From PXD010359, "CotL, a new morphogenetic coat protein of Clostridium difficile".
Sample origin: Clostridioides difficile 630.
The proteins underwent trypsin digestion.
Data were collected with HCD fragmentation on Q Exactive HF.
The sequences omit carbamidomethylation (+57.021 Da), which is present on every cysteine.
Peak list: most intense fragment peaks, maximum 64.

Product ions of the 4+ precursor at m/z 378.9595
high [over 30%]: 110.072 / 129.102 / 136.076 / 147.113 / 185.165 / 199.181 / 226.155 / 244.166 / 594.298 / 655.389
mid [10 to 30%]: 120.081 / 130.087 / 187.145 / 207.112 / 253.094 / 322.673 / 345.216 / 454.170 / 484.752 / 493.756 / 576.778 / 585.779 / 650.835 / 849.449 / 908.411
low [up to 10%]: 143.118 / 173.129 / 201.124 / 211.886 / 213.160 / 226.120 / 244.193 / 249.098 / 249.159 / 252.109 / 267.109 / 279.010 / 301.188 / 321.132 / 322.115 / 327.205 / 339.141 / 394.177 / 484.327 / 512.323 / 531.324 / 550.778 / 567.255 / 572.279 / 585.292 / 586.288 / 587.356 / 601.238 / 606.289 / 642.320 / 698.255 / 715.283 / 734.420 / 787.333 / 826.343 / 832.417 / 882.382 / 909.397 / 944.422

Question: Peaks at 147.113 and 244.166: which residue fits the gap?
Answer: A residue mass of 97.053, that of proline (P), matches the observed gap of 97.053.

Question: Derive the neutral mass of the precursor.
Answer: By the relation M = (m/z − 1.00728) × 4, M is 1511.809 Da.

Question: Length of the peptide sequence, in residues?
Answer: Residues: 13.

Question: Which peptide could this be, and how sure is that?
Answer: VIISNHDFNKTPK (confidence 99%)

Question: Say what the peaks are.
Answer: 110.072 = imm H; 120.081 = imm F; 129.102 = y(1)-H2O; 130.087 = y(1)-NH3; 147.113 = y(1); 173.129 = internal IS-CO; 185.165 = a(2); 201.124 = internal IS; 213.160 = b(2); 226.155 = y(2)-H2O; 244.166 = y(2); 252.109 = internal NH; 253.094 = internal HD; 321.132 = internal SNH-H2O; 327.205 = y(3)-H2O; 339.141 = internal SNH; 345.216 = y(3); 454.170 = internal SNHD; 484.752 = y(8)-H2O(2+); 493.756 = y(8)(2+); 550.778 = y(9)(2+); 585.292 = y(10)-H2O(2+); 585.779 = y(10)-NH3(2+); 587.356 = y(5); 594.298 = y(10)(2+); 642.320 = y(11)-NH3(2+); 650.835 = y(11)(2+); 734.420 = y(6); 832.417 = y(7)-NH3; 849.449 = y(7)

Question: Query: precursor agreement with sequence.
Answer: With a calculated m/z of 378.9597, the error comes to -0.5 ppm.

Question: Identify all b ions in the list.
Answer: b2.

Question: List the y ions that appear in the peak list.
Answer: y1, y2, y3, y5, y6, y7, y8, y9, y10 and y11.